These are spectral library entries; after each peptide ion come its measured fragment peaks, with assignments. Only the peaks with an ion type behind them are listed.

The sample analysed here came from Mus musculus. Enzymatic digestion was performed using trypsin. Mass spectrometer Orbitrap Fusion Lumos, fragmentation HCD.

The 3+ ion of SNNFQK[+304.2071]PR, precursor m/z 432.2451
120.081 24 Imm-F
174.088 10 a(2)
175.119 49 y(1)
184.072 14 b(2)-18
185.056 31 b(2)-17
202.082 53 b(2)
255.145 25 y(2)-17
272.172 100 y(2)
299.099 15 b(3)-17
305.215 40 intact tag
352.741 38 y(3)^2
408.257 16 y(4)-17^2
416.770 35 y(4)^2
446.167 11 b(4)-17
490.305 37 y(5)^2
530.363 8 int K[+304.2071]P
538.813 11 y(6)-17^2
547.326 39 y(6)^2
822.478 8 int NFQK[+304.2071]
Assignment confidence: confident